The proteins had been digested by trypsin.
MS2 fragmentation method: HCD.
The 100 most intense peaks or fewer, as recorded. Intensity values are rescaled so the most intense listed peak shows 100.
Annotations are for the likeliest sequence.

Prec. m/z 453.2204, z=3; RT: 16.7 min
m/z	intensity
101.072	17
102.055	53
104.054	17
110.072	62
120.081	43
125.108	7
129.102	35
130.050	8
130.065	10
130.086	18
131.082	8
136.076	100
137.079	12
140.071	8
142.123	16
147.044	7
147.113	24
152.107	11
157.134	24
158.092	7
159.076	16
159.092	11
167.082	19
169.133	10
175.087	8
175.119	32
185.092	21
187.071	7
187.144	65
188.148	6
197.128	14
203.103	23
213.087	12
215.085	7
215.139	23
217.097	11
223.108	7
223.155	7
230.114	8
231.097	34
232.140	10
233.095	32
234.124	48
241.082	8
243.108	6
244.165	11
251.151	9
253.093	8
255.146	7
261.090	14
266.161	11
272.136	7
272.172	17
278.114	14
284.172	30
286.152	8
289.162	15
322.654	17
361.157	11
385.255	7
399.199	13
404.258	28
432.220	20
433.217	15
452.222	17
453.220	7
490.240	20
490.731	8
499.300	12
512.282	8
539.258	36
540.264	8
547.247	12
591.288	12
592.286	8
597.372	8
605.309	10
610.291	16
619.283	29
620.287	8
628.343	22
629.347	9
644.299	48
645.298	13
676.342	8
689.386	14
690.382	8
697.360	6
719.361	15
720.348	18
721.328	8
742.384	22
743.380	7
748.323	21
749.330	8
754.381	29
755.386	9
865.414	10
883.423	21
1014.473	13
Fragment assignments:
147.113,y(1) +K
284.172,y(2) +H
399.199,y(3) +D
512.282,y(4) +I
697.360,y(6) +GQ
754.381,y(7) +G
883.423,y(8) +E
1014.473,y(9) +M
215.139,b(2) +LT
129.102,y(1)-H2O
130.086,y(1)-NH3
266.161,y(2)-H2O
865.414,y(8)-H2O
433.217,y(8)-H2O^2+
197.128,b(2)-H2O
187.144,a(2)
453.220,precursor^3+
243.108,internal GGQ
101.072,Q immonium
102.055,E immonium
104.054,M immonium
110.072,H immonium
188.148,a(2) isotope
755.386,y(7) isotope
Plausible peptides:
1) LTEMEGGQIDHK	firm
Monoisotopic mass: 1356.6344 Da
Precursor error: +3.7 ppm
Bonds covered: 9 of 11
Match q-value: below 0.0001
Observed mass: 1356.639 Da
Probable co-eluting peptide: REFGEEASYNR (3+), giving y(1) 175.119, b(2) 286.152, y(2) 289.162, y(3) 452.222, b(4) 490.240, y(4) 539.258, y(5) 610.291, b(5) 619.283, b(6) 748.323